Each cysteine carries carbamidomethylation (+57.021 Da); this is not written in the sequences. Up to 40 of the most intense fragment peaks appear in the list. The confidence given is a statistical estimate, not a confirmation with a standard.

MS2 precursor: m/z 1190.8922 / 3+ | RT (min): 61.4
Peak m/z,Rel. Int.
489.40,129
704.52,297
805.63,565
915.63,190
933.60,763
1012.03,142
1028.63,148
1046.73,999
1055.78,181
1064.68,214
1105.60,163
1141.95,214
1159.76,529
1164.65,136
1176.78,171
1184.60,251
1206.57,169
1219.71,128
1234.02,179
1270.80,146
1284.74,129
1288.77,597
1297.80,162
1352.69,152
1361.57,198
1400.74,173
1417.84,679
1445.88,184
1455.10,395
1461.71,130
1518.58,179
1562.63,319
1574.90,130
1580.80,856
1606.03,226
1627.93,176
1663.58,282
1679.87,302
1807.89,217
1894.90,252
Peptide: NMDSSQADQQNELSKSGAVYEEILQTSQNISR (99%)
Modifications: none | Chemical formula: C145H236N44O59S | Precursor mass error: +0.2 ppm | Share of listed intensity explained: 89% | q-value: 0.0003 | Source protein: Protein bassoon isoform X1 (BSN, A0ABM5FKL8) | Protein positions: 1198-1229 | Protein's organism: Pogona vitticeps
Explained peaks: {"489.40": "y4", "704.52": "y6", "805.63": "y7", "915.63": "y8-H2O", "933.60": "y8", "1012.03": "y18^2+", "1028.63": "y9-H2O", "1046.73": "y9", "1055.78": "y19^2+", "1105.60": "b10", "1141.95": "b21^2+", "1159.76": "y10", "1176.78": "y21^2+", "1206.57": "b22^2+", "1219.71": "b11", "1234.02": "y22^2+", "1270.80": "y11-H2O", "1288.77": "y11", "1297.80": "y23^2+", "1352.69": "y24-H2O^2+", "1361.57": "y24^2+", "1400.74": "y12-NH3", "1417.84": "y12", "1445.88": "y26-H2O^2+", "1455.10": "y26^2+", "1461.71": "b13", "1562.63": "y28^2+", "1580.80": "y13", "1606.03": "y29^2+", "1663.58": "y30^2+", "1679.87": "y14", "1807.89": "y16", "1894.90": "y17"}

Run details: Derived from Pogona vitticeps. The protein sample was treated with trypsin for digestion. Acquired on Orbitrap Fusion Lumos. Fragment masses are of low resolution, good to about 0.5 m/z.